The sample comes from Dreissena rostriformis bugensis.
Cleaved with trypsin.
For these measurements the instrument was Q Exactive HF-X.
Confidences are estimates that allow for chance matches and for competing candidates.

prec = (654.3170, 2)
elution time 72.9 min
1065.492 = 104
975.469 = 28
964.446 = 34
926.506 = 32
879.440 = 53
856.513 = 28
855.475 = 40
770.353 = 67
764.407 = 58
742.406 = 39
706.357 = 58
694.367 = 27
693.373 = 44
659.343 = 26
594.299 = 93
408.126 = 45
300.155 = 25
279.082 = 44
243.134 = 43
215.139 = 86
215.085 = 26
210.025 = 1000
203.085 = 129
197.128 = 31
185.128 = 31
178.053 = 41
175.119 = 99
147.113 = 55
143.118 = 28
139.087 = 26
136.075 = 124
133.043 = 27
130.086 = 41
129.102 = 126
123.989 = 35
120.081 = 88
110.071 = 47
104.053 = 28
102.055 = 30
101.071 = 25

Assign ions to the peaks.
[(102.055, "Imm-E"), (120.081, "Imm-F"), (175.119, "y1"), (215.139, "a2"), (243.134, "b2"), (300.155, "b3"), (594.299, "y5"), (693.373, "y6"), (764.407, "y7"), (879.440, "y8"), (1065.492, "y10")]

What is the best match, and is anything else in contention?
LEGEDAVSFANR
Certainty: 0.99

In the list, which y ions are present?
y1, y5, y6, y7, y8 and y10.

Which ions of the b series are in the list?
b2 and b3.